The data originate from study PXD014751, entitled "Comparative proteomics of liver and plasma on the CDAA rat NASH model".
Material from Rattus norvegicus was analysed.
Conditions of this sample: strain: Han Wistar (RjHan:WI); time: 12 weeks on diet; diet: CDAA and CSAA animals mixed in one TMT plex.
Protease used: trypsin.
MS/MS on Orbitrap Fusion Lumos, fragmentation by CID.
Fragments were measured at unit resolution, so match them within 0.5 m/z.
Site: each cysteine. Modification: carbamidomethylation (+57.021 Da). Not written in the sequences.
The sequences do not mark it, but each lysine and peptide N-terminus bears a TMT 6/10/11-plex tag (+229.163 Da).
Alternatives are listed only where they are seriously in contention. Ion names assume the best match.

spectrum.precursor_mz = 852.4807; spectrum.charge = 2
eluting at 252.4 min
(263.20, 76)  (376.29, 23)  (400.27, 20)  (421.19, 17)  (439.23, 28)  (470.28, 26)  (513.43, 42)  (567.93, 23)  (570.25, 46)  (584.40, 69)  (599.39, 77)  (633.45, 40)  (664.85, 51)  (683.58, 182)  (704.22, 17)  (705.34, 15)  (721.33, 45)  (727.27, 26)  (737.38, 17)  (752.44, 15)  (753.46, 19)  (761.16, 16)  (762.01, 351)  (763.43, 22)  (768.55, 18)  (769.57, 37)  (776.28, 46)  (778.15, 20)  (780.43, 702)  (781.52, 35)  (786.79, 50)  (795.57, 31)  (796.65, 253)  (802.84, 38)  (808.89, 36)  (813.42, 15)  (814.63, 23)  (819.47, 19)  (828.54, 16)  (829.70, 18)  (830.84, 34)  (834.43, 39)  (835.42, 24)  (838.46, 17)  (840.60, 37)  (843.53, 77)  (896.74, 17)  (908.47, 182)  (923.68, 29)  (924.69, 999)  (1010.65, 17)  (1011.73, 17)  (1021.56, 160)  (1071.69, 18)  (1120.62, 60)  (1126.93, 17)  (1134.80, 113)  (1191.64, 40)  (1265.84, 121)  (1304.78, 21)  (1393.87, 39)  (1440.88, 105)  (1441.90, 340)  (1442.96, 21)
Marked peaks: 439.23 (y3); 570.25 (y4); 780.43 (y6); 908.47 (y7); 1021.56 (y8); 1120.62 (y9); 1191.64 (y10); 1304.78 (y11); 513.43 (b3); 584.40 (b4); 683.58 (b5); 796.65 (b6); 924.69 (b7); 1134.80 (b9); 1265.84 (b10); 1393.87 (b11); 763.43 (y6-NH3); 843.53 (prec-H2O(2+)); 781.52 (y6 isotope)
Potential peptides:
#1 GIIAVLQPIMQEY - 99%
Modifications: only the fixed ones | Calculated mass: 1702.9531 Da | Share of listed intensity explained: 62% | Cleavages seen: 9 of 12 | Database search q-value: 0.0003 | Species: Rattus norvegicus